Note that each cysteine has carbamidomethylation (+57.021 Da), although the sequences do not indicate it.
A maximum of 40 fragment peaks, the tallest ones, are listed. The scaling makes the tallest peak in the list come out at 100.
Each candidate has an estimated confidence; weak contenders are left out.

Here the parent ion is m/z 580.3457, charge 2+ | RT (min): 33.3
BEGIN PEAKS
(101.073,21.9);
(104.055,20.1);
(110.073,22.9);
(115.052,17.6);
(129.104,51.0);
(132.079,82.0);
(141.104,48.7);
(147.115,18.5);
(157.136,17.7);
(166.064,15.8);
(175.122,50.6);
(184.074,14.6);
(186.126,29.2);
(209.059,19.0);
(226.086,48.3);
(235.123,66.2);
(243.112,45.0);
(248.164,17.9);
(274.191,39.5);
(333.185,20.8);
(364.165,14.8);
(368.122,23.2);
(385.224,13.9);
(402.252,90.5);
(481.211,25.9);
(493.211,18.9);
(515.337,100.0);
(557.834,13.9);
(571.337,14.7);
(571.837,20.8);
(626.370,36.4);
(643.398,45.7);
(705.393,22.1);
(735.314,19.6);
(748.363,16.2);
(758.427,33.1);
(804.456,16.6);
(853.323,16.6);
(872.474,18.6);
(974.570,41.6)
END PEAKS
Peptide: unidentified

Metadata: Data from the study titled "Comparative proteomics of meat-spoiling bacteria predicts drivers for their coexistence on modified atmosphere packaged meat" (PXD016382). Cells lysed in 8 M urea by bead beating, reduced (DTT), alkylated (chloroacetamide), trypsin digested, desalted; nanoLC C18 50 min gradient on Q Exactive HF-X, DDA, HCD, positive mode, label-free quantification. Sample details: material: bacterial cells; medium: meat simulation medium; time: exponential growth phase. Enzymatic digestion was performed using trypsin. Mass spectrometer: Q Exactive HF-X. Fragmentation method: HCD.